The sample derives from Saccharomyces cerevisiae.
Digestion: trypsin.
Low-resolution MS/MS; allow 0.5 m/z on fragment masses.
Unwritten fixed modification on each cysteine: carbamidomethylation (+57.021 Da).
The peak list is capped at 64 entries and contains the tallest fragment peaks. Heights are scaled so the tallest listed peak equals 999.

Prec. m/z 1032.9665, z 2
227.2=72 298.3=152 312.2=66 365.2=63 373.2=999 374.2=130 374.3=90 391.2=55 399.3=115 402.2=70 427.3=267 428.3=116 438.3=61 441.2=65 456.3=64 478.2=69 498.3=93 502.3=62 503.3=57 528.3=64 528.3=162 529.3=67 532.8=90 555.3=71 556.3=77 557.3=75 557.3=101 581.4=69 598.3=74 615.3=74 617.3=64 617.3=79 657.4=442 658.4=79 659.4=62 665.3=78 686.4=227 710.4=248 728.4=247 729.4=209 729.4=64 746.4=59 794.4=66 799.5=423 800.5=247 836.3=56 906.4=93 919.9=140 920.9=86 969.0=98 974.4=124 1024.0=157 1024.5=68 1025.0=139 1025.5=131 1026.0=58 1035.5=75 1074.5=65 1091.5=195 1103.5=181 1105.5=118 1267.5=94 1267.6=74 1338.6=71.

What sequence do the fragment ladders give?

The precursor ion at m/z 1032.9665 carries charge 2+, so its neutral mass is 2063.918 Da.

We read the y series from the C-terminus, starting from water plus a proton (19.018):
y ion 373.2: +354.2 = residues left unassigned
y ion 502.3: +129.1 = E
y ion 617.3: +115.0 = D
y ion 746.4: +129.1 = E
y ion 974.4: +228.0 = a gap that may be D + L/I, or E + V, or M + P, or N + N (this step gives no order)
y ion 1103.5: +129.1 = E
Going from the last y ion to the whole peptide (MH+): 961.4 = residues left unassigned

b series | from N-terminus | start H+ (1.007):
b2 227.2: +226.2 = a gap that may be E + P, or L/I + L/I (this step gives no order)
b3 298.3: +71.1 = A
b4 427.3: +129.0 = E
b5 556.3: +129.0 = E
b6 657.4: +101.1 = T
b7 728.4: +71.0 = A
b8 799.5: +71.1 = A
b10 1091.5: +292.0 = a gap that may be E + Y (this step gives no order)

Joining the ladders at b 799.5 and y 1103.5: 162.9 = Y

Partial sequence: [gap 226.2]AEETAAYE[gap 228.0]EDE[gap 354.2].

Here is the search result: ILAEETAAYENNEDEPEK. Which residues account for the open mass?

- IL: calculated 226.168, observed 226.2
- NN: calculated 228.086, observed 228.0
- PEK: calculated 354.190, observed 354.2
Calculated mass 2063.917 Da; observed 2063.918 Da.

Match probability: 99%
Peak labels: b2 227.2, b3 298.3, y3 373.2, y3+i 374.2, a4 399.3, b4 427.3, y4 502.3, a5 528.3, b5 556.3, y5 617.3, b6 657.4, b6+i 658.4, b7-18 710.4, b7 728.4, y6 746.4, b8 799.5, b8+i 800.5, y16(2+) 919.9, y8 974.4, p-18(2+) 1024.0, b10-17 1074.5, b10 1091.5, y9 1103.5